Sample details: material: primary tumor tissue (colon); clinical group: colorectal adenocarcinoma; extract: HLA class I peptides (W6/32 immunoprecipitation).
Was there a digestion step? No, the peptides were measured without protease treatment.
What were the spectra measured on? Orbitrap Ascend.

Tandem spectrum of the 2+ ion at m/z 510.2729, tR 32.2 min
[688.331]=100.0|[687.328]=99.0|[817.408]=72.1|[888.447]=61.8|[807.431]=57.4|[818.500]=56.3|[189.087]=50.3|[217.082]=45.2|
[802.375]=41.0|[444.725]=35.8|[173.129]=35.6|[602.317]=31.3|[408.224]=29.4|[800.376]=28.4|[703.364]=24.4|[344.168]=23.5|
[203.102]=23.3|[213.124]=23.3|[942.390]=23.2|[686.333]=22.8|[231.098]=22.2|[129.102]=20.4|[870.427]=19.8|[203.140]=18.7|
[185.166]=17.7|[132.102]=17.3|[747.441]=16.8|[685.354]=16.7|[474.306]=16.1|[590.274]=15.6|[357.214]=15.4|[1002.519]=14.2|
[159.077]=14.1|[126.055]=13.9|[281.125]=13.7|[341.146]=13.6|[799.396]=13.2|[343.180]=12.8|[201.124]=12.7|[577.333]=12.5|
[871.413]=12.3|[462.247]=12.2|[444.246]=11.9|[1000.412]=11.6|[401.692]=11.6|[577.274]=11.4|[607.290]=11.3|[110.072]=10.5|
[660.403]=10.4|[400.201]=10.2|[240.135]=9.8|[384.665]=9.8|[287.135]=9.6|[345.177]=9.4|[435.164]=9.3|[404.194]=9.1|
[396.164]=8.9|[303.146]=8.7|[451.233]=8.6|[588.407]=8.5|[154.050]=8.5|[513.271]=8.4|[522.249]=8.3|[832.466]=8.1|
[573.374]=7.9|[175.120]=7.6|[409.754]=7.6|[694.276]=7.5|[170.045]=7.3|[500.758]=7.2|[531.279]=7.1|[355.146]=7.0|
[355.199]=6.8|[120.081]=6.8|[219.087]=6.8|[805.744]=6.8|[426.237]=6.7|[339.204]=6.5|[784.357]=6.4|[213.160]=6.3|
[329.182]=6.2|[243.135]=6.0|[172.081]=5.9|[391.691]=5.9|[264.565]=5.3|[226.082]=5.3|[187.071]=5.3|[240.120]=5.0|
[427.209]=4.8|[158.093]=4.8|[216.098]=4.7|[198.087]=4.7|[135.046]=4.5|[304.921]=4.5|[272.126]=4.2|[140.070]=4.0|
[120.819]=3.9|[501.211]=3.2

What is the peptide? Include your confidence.
KEVSSATNAL (prob. 99%)

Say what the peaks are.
[(132.102, "y1"), (203.140, "y2"), (240.135, "b2-H2O"), (287.135, "internal ATN"), (339.204, "b3-H2O"), (343.180, "b7-H2O^2+"), (345.177, "internal VSSA"), (357.214, "b3"), (400.201, "b8-H2O^2+"), (426.237, "b4-H2O"), (444.246, "b4"), (444.725, "b9^2+"), (513.271, "b5-H2O"), (531.279, "b5"), (602.317, "b6"), (685.354, "b7-H2O"), (686.333, "b7-NH3"), (703.364, "b7"), (799.396, "b8-H2O"), (800.376, "b8-NH3"), (817.408, "b8"), (870.427, "b9-H2O"), (871.413, "b9-NH3"), (888.447, "b9")]

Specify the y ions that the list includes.
y1 and y2.